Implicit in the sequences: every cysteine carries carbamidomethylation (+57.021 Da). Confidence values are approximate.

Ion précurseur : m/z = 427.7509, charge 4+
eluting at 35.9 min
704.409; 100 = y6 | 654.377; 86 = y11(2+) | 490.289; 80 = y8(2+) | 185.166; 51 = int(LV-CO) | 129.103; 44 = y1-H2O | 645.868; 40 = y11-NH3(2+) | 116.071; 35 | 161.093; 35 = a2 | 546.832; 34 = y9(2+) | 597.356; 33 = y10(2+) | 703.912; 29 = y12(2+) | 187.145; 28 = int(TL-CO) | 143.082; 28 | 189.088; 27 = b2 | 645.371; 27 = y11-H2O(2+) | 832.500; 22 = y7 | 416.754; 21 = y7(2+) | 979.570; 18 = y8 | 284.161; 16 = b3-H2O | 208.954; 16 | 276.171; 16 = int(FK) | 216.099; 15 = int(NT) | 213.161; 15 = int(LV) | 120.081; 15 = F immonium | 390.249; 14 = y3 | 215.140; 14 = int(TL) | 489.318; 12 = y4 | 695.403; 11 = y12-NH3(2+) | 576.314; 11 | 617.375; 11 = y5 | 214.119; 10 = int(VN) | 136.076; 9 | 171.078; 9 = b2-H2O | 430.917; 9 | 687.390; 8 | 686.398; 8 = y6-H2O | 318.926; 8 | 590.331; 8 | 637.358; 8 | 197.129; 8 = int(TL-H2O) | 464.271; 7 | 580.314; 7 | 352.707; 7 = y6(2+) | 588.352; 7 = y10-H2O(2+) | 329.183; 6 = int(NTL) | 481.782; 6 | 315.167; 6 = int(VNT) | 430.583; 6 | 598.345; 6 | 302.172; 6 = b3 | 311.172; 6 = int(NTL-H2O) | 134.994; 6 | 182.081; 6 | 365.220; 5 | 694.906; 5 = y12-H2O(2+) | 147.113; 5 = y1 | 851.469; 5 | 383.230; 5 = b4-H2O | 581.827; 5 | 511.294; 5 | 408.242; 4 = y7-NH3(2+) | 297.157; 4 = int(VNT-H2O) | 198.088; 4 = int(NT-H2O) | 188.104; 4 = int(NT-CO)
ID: STLVNTLFKSQVSRK
Reliability: almost certain, 99%
Close rivals: none
Modifications: none; Protein match: Neuronal-specific septin-3 (SEPTIN3, Q9UH03); Organism: Homo sapiens; Precursor neutral mass: 1706.974 Da; Order not fixed by the main ion series: S1-T2, S13-R14

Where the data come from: The sample originates from Homo sapiens. Peptides were produced with trypsin as the protease. These are HCD spectra.